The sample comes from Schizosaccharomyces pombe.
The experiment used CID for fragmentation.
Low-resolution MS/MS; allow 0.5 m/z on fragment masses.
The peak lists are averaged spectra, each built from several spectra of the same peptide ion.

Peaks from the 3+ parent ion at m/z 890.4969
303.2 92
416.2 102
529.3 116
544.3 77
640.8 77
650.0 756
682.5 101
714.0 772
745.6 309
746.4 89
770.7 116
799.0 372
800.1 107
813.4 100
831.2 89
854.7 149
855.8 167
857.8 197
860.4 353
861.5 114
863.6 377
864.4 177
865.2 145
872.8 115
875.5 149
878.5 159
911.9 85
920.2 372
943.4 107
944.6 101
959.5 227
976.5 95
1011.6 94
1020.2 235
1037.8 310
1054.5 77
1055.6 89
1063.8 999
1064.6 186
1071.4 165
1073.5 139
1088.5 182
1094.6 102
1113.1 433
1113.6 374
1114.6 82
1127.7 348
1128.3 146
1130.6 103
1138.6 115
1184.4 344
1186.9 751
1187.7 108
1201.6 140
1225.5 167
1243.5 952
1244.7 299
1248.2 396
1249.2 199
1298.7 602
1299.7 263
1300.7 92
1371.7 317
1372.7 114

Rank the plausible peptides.
SPIFVSSILEGLKPLEVDSEIIQR
Match confidence: very high

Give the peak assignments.
y2 = 303.2; y3 = 416.2; y4 = 529.3; b5 = 544.3; y11-H2O²⁺ = 640.8; y11²⁺ = 650.0; y12²⁺ = 714.0; y13²⁺ = 770.7; y14²⁺ = 799.0; b8-H2O = 813.4; y7 = 860.4; y7+i = 861.5; y15²⁺ = 863.6; y16²⁺ = 920.2; y8 = 959.5; y17²⁺ = 976.5; y18²⁺ = 1020.2; y19-H2O²⁺ = 1054.5; b10-H2O = 1055.6; y19²⁺ = 1063.8; b10 = 1073.5; y9 = 1088.5; y20²⁺ = 1113.1; b21²⁺ = 1127.7; b11 = 1130.6; b22²⁺ = 1184.4; y21²⁺ = 1186.9; y10 = 1201.6; y22²⁺ = 1243.5; b23²⁺ = 1248.2; y11 = 1298.7; y11+i = 1299.7; b13 = 1371.7; b13+i = 1372.7

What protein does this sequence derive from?
E3 ubiquitin-protein ligase listerin (rkr1, O74349), residues 1026 to 1049.

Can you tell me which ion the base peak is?
m/z 1063.8: y19²⁺, the last 19 residues (SSILEGLKPLEVDSEIIQR), charge 2+.

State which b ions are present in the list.
b5, b10, b11, b13, b21, b22 and b23.

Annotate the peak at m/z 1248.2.
m/z 1248.2 is labelled b23²⁺, which refers to the first 23 residues (SPIFVSSILEGLKPLEVDSEIIQ), charge 2+.